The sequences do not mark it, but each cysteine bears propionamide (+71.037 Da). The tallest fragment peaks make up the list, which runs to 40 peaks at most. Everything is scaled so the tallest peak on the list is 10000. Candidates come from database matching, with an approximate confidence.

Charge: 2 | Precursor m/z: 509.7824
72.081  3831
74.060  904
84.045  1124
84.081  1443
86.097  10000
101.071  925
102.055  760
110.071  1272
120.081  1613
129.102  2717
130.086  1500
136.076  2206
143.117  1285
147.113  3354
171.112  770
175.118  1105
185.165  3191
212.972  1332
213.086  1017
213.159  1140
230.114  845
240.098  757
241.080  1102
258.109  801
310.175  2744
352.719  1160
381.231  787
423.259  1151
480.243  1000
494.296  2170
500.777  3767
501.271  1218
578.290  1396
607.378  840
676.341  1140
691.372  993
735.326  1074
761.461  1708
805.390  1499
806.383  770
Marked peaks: y_1 147.113 | y_2 310.175 | y_3 423.259 | y_4 494.296 | y_5 607.378 | y_6^2+ 352.719 | y_7 761.461 | y_7^2+ 381.231 | b_2 258.109 | y_1-H2O 129.102 | y_1-NH3 130.086 | b_2-H2O 240.098 | b_2-NH3 241.080 | b_6-H2O 578.290 | b_7-H2O 691.372 | a_1 101.071 | a_2 230.114 | p-H2O^2+ 500.777 | p-NH3^2+ 501.271 | immonium E-H2O 84.045 | immonium K-NH3 84.081 | immonium L/I 86.097 | immonium E 102.055 | immonium Y 136.076
Sequences that fit:
  QEGPLALYK [secure, 99%]
Mods: none
Calculated monoisotopic mass: 1017.5495 Da
Precursor error: +0.7 ppm
Backbone bonds with an ion: 7 of 8
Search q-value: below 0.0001
Organism: Bos taurus
Neutral mass: 1017.550 Da

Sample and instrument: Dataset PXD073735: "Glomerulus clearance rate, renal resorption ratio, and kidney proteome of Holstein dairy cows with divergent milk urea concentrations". Origin (species): Bos taurus. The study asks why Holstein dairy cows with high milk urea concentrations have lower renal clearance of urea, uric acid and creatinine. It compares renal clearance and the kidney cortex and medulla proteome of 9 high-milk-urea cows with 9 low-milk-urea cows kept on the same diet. Sample details: strain: German Holstein; material: kidney cortex and medulla; medium: total mixed ration, 15% crude protein. Protease for the digest: trypsin. The spectra were recorded on Q Exactive HF.